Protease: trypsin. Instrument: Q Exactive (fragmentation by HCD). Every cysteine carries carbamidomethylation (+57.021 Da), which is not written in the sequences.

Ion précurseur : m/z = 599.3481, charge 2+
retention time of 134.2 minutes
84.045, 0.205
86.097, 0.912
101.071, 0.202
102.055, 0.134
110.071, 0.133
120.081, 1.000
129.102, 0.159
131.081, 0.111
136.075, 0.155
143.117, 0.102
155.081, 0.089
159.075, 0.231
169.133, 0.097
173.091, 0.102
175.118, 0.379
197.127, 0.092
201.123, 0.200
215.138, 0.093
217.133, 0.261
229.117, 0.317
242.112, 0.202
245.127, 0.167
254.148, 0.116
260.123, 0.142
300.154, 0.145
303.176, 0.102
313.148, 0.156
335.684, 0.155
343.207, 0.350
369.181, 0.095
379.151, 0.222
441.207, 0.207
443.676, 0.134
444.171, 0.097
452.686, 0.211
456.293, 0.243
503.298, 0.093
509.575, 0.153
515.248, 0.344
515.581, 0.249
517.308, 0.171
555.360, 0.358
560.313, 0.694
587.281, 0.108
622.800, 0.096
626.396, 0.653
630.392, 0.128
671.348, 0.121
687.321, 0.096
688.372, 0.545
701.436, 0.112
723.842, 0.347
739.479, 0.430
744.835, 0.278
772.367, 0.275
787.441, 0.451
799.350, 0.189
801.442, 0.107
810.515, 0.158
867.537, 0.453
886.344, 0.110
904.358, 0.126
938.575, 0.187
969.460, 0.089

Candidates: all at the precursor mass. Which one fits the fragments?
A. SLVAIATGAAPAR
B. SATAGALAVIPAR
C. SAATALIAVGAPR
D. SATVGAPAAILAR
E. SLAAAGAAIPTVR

B

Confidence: high, 99%
Ion assignments:
y1	175.118
y3	343.207
y4	456.293
y5	555.360
y6	626.396
y7	739.479
y8	810.515
y9	867.537
y10	938.575
b2	159.075
b3	260.123
b3-H2O	242.112
b4-H2O	313.148
b6-H2O	441.207
a2	131.081
imm L/I	86.097